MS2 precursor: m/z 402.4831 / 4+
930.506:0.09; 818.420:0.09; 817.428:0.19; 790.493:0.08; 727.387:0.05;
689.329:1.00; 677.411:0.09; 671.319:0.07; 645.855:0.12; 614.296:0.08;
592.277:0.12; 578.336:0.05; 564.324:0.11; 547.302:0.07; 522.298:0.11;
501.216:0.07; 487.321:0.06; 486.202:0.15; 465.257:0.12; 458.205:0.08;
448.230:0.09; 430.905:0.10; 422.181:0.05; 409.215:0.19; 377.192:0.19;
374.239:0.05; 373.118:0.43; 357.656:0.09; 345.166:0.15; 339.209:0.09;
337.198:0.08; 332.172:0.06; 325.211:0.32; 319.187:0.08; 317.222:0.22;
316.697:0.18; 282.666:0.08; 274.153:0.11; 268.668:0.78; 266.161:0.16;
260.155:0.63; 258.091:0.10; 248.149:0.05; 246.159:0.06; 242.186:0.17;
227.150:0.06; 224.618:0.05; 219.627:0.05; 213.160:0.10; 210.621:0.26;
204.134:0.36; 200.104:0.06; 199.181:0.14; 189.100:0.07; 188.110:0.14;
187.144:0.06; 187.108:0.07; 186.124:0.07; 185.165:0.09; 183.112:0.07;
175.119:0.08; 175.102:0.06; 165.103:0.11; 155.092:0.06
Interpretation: HKAQVLLKPC[Carbamidomethyl]DIGK 99%
Modified residues: carbamidomethylation on C10
Chemical formula: C71H123N21O19S
Calculated mass: 1605.9025 Da
Intensity explained: 57%
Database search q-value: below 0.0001
Protein: 2-hydroxychromene-2-carboxylate isomerase (Rmet_2968, Q1LJ35)
Taxon: Cupriavidus metallidurans
Neutral mass: 1605.903 Da
Order not fixed by the main ion series: H1-K2, C10-D11, G13-K14
Labelled peaks: 185.17 -> VL-CO internal, 186.12 -> y2-H2O, 187.11 -> y2-NH3, 200.10 -> AQ internal, 204.13 -> y2, 213.16 -> VL internal, 224.62 -> b4-NH3++, 242.19 -> LK internal, 248.15 -> b2-H2O, 258.09 -> PC[Carbamidomethyl] internal, 266.16 -> b2, 274.15 -> b5-NH3++, 282.67 -> b5++, 317.22 -> y3, 319.19 -> b3-H2O, 337.20 -> b3, 339.21 -> b6++, 345.17 -> y6++, 373.12 -> PC[Carbamidomethyl]D internal, 409.22 -> y7++, 430.91 -> b11+++, 448.23 -> b4-NH3, 465.26 -> b4, 486.20 -> PC[Carbamidomethyl]DI internal, 501.22 -> KPC[Carbamidomethyl]D internal, 522.30 -> y9++, 547.30 -> b5-NH3, 564.32 -> b5, 592.28 -> y5, 645.86 -> b11++, 671.32 -> y6-H2O, 677.41 -> b6, 689.33 -> y6, 790.49 -> b7, 817.43 -> y7, 930.51 -> y8

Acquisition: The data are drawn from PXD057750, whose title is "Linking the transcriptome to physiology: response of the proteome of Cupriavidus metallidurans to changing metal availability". The origin of the sample is Cupriavidus metallidurans CH34. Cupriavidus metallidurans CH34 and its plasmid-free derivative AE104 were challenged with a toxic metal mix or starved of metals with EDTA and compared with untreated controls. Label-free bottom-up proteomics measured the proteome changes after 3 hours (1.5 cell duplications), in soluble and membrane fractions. The sample: medium: Tris-buffered mineral salt medium with sodium gluconate. Proteolysis: trypsin. The spectra come from Orbitrap Exploris 480, and fragmentation was by HCD.